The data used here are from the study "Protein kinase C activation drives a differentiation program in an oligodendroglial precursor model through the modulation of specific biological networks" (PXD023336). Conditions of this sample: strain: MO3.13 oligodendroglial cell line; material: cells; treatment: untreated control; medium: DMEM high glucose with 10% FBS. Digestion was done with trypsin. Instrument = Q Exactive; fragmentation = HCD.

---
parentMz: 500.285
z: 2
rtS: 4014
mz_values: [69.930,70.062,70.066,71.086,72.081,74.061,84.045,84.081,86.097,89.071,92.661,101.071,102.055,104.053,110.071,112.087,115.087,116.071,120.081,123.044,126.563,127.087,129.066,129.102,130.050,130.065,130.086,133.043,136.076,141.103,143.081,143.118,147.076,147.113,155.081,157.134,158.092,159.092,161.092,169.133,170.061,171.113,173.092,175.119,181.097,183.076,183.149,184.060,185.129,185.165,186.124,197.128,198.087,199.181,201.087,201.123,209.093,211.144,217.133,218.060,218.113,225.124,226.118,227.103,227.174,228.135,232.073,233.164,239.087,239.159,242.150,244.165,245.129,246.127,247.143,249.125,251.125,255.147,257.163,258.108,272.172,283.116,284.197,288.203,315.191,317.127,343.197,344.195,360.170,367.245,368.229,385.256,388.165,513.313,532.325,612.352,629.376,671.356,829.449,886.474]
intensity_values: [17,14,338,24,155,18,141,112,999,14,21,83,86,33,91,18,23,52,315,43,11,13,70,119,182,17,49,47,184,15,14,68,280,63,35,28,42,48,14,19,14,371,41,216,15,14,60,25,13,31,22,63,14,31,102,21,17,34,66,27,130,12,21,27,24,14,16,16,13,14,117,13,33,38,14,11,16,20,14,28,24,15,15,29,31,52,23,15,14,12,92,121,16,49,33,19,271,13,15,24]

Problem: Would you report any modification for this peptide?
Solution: No, nothing to report.

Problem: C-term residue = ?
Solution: Arginine, R.

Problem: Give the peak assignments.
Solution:
m/z 175.119: y1+ +R
m/z 288.203: y2+ +L
m/z 385.256: y3+ +P
m/z 532.325: y4+ +F
m/z 629.376: y5+ +P
m/z 315.191: y5++
m/z 829.449: y7+ +AE
m/z 886.474: y8+ +G
m/z 171.113: b2+ +LG
m/z 242.150: b3+ +A
m/z 158.092: y1-NH3+
m/z 367.245: y3-H2O+
m/z 368.229: y3-NH3+
m/z 612.352: y5-NH3+
m/z 143.118: a2+
m/z 101.071: internal GA-CO
m/z 129.066: internal GA
m/z 173.092: internal AE-CO
m/z 183.076: internal AE-H2O
m/z 183.149: internal PL-CO
m/z 201.087: internal AE
m/z 209.093: internal EP-H2O
m/z 211.144: internal PL
m/z 217.133: internal PF-CO
m/z 227.103: internal EP
m/z 245.129: internal PF
m/z 258.108: internal GAE
m/z 70.066: Imm-P
m/z 84.045: Imm-E-H2O
m/z 86.097: Imm-L/I
m/z 102.055: Imm-E
m/z 112.087: Imm-R-NH3
m/z 120.081: Imm-F

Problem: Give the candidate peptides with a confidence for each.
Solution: LGAEPFPLR [0.99]

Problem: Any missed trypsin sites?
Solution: Missed sites: 0.

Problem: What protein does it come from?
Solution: TRPM8 channel-associated factor 1 (TCAF1, Q9Y4C2), residues 701 to 709.

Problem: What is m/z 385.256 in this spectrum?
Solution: That peak, m/z 385.256, is y3+: the last 3 residues (PLR), charge 1+.

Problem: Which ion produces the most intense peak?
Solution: m/z 86.097 is Imm-L/I: the immonium ion of leucine or isoleucine.